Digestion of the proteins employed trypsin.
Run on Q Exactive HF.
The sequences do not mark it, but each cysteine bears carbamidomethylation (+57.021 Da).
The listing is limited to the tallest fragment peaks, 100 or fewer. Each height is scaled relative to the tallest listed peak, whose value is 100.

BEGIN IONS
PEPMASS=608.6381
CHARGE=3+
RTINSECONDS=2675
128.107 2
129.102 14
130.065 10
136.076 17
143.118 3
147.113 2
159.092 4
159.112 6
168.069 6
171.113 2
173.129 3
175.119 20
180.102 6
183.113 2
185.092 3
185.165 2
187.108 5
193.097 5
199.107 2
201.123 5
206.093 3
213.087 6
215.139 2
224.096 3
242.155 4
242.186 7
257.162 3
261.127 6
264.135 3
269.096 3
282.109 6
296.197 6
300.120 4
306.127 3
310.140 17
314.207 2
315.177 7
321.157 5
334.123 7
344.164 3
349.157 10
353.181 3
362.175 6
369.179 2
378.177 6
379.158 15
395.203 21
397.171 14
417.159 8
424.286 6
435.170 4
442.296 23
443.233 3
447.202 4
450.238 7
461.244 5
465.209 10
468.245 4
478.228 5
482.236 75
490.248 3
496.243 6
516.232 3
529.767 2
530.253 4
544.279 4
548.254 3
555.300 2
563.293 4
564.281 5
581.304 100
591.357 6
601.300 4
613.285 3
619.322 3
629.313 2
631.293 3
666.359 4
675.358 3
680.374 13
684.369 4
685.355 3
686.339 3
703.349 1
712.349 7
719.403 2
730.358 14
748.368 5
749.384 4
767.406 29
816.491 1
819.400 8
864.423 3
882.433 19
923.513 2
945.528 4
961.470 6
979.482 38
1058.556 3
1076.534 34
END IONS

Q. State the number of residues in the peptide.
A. Its length is 16 residues.

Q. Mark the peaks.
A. imm(Y) = 136.076 | imm(W) = 159.092 | internal-SV-28 = 159.112 | internal-TP-28 = 171.113 | a2 = 173.129 | y1 = 175.119 | b2-18 = 183.113 | internal-PD-28 = 185.092 | internal-SV = 187.108 | internal-TP = 199.107 | b2 = 201.123 | internal-PD = 213.087 | internal-TI = 215.139 | internal-IM(ox) = 261.127 | internal-PDS-18 = 282.109 | b3-18 = 296.197 | internal-PDS = 300.120 | internal-M(ox)W-28 = 306.127 | internal-PPD = 310.140 | b3 = 314.207 | y2-17 = 321.157 | internal-M(ox)W = 334.123 | internal-TIM(ox)-18 = 344.164 | internal-TIM(ox) = 362.175 | y3-17 = 378.177 | y3 = 395.203 | internal-PPDS = 397.171 | internal-M(ox)WT-18 = 417.159 | internal-M(ox)WT = 435.170 | b4-18 = 443.233 | b4 = 461.244 | y4-17 = 465.209 | y4 = 482.236 | y9^2 = 490.248 | internal-PPDSV = 496.243 | y10-18^2 = 529.767 | internal-TIM(ox)W = 548.254 | y5-18 = 563.293 | y5-17 = 564.281 | y5 = 581.304 | b5-18 = 629.313 | y6 = 680.374 | b6-64 = 684.369 | b6-18 = 730.358 | b6 = 748.368 | y7 = 767.406 | y8-18 = 864.423 | y8 = 882.433 | y9-18 = 961.470 | y9 = 979.482 | y10 = 1076.534

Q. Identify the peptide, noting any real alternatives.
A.
1. VTIM(ox)WTPPDSVVSGYR (firm)

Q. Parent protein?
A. Fibronectin (Fn1, P11276), residues 922 to 937.

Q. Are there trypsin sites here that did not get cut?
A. Zero missed sites.

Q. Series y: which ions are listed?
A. y1, y3, y4, y5, y6, y7, y8, y9 and y10.

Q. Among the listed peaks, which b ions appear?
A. b2, b3, b4 and b6.